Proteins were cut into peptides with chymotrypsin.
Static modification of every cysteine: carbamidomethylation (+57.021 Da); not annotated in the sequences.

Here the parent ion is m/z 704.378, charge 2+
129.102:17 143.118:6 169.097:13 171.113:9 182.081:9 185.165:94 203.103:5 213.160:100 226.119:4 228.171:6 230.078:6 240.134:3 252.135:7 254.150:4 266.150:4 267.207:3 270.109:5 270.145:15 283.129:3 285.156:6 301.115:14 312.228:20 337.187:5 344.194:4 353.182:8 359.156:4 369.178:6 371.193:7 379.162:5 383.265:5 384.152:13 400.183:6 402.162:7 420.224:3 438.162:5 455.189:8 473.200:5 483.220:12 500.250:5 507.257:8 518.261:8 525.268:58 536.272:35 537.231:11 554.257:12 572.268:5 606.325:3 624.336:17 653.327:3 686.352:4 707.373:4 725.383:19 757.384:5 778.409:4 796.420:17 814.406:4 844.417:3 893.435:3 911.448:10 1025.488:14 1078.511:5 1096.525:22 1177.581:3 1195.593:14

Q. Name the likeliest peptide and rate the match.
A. VIVANDATVKGGTY
Certainty: 99%

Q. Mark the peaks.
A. 182.08 [y1], 283.13 [y2], 525.27 [y5], 624.34 [y6], 725.38 [y7], 796.42 [y8], 911.45 [y9], 1025.49 [y10], 1096.53 [y11], 1195.59 [y12], 213.16 [b2], 312.23 [b3], 383.27 [b4], 379.16 [y4-H2O], 507.26 [y5-H2O], 606.33 [y6-H2O], 707.37 [y7-H2O], 778.41 [y8-H2O], 893.44 [y9-H2O], 1078.51 [y11-H2O], 1177.58 [y12-H2O], 185.17 [a2], 143.12 [int VA-CO], 171.11 [int VA], 228.17 [int VK], 230.08 [int ND], 285.16 [int VAN], 301.12 [int AND], 344.19 [int KGGT], 400.18 [int VAND], 402.16 [int NDAT]